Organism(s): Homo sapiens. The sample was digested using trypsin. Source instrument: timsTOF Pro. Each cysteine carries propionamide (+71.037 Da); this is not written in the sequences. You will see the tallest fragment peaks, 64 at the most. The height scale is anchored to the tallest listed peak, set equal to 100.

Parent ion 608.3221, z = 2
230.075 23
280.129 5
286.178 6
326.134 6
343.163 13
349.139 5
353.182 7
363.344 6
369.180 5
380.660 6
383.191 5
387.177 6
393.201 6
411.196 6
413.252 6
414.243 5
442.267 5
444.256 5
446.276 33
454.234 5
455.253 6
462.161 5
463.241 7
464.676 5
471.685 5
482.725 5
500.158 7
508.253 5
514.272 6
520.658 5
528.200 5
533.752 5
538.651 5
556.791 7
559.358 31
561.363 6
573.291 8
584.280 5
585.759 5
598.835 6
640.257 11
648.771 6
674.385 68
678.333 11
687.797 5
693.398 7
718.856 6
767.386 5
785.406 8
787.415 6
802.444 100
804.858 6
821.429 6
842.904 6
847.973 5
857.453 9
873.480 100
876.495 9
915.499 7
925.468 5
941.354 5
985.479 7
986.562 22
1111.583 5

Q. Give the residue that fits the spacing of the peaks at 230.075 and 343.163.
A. It works out to 113.088, which fits leucine or isoleucine (L/I) (residue mass 113.084).

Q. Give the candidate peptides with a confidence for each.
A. DNLAQDLATVR
Reliability: 99%
Alternatives: none found

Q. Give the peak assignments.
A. 230.075 = b2, 286.178 = internal-LAT, 326.134 = b3-NH3, 343.163 = b3, 446.276 = y4, 559.358 = y5, 640.257 = b6-NH3, 674.385 = y6, 802.444 = y7, 873.480 = y8, 986.562 = y9

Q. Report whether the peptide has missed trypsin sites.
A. No, none.